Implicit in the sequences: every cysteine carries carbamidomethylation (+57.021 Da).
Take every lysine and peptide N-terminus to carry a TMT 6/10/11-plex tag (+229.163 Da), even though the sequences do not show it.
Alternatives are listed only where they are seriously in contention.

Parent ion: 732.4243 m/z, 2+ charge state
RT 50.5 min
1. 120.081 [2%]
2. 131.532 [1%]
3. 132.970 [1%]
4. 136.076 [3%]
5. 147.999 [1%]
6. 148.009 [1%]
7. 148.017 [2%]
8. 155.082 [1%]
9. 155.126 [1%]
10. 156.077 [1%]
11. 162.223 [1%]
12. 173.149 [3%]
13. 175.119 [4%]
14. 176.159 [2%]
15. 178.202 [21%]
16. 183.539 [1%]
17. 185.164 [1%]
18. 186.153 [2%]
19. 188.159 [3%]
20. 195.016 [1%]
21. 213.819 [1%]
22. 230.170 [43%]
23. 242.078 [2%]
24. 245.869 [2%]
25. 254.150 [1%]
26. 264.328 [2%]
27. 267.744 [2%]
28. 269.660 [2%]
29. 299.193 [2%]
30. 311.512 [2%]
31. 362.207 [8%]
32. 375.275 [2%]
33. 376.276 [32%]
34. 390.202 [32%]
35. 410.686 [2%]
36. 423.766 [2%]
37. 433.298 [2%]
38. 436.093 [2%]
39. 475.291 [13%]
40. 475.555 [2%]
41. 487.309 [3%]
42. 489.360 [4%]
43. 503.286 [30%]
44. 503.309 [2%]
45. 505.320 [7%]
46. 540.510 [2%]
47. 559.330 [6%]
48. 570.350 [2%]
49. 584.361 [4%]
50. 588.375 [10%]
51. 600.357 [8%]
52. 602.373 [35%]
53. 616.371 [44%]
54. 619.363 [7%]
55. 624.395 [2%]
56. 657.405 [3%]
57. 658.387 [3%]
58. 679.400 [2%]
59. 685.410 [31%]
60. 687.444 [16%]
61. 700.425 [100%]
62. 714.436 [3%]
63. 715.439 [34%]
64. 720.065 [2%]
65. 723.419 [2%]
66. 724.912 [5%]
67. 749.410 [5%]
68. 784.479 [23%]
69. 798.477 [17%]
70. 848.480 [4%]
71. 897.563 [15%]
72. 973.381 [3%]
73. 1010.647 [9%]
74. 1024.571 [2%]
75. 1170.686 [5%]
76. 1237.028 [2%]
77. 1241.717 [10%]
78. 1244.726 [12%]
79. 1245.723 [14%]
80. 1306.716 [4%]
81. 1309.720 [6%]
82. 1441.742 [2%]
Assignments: 376.276 y1 +K, 505.320 y2 +E, 602.373 y3 +P, 749.410 y4 +M(+15.99), 848.480 y5 +V, 390.202 b1 +C, 503.286 b2 +I, 616.371 b3 +I, 715.439 b4 +V, 487.309 y2-18, 584.361 y3-18, 685.410 y4-64, 784.479 y5-64, 897.563 y6-64, 1010.647 y7-64, 798.477 b5-64, 1024.571 b7-64, 362.207 a1, 475.291 a2, 588.375 a3, 687.444 a4, 700.425 p-64(2+), 723.419 p-18(2+), 230.170 cleaved tag
Suggested sequence: CIIVM(+15.99)PEK - 0.99
PTMs: oxidation on M5
Formula: C59[13C]8H116N12[15N]2O17S2
Bond coverage: 7 of 7
From protein: Cystathionine beta-synthase (Cbs, Q91WT9)
Organism: Mus musculus
Measured neutral mass: 1462.834 Da

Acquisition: organism=Mus musculus. Conditions of this sample: run type: fraction series; material: liver; genotype: Hlcs floxed; time: 24 h fasted; tmt mix: eGFP-injected control and iCre-injected Hlcs liver knockout; fraction: 7. Protease used: trypsin. Setup: Orbitrap Fusion Lumos, HCD.